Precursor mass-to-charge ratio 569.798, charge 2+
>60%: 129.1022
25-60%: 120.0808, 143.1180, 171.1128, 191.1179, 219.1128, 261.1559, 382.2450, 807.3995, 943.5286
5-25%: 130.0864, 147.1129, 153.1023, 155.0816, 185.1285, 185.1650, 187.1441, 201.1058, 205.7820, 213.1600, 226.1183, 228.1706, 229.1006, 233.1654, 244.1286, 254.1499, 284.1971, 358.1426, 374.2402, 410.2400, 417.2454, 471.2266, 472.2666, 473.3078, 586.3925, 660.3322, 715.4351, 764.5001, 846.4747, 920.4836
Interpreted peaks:
  120.0808 Imm-F
  191.1179 a2
  219.1128 b2
  417.2454 y3
  660.3322 y5
  807.3995 y6
  920.4836 y7
ID: AFLFQDIER
Match confidence: confident
Alternatives: none found
Modifications: none
Formula: C53H79N13O15
Calculated monoisotopic mass: 1137.5819 Da
Matched intensity: 21%
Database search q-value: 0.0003
Protein's organism: Homo sapiens
Residues whose order the peaks leave open: A1-F2, Q5-D6, I7-R9
Likely also present: VAIVKPGVPMEIVLNK (3+, m/z 569.68): y1 147.1129, b2 171.1128, y2 261.1559, b3 284.1971, y3 374.2402, y4 473.3078, y5 586.3925, y6 715.4351, b8 764.5001, y7 846.4747, y8 943.5286

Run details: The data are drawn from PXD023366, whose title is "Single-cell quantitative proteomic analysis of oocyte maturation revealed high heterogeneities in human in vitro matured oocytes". The sample was obtained from Homo sapiens. Recorded for this sample: material: oocyte (single cell); time: germinal vesicle stage; treatment: none (immature). Proteins were cut into peptides with trypsin. Tandem mass spectra were obtained on Q Exactive HF by means of HCD fragmentation.